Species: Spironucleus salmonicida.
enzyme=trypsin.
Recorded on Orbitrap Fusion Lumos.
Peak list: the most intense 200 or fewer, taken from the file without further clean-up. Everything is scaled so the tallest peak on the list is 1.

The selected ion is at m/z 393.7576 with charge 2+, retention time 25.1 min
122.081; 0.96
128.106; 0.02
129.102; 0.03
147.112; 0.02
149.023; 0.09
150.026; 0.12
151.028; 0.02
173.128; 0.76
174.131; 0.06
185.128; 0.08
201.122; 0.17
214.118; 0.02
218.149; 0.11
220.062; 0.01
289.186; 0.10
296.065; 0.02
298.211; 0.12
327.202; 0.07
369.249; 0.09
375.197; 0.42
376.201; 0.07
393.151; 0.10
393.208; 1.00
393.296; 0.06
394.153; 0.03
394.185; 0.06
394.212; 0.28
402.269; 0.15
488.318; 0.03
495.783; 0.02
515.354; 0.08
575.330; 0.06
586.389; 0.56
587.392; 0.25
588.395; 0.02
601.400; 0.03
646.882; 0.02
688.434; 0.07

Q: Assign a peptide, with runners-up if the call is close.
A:
1. SIALLAAK (prob. 0.99)

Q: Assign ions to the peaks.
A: 129.102: y1-H2O, 147.112: y1, 173.128: a2, 174.131: a2 iso1, 185.128: int(IA), 201.122: b2, 218.149: y2, 289.186: y3, 298.211: int(IAL), 369.249: int(ALLA), 402.269: y4, 515.354: y5, 586.389: y6, 587.392: y6 iso1, 588.395: y6 iso2

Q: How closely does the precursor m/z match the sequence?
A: By calculation the m/z is 393.7578, which means an error of -0.6 ppm.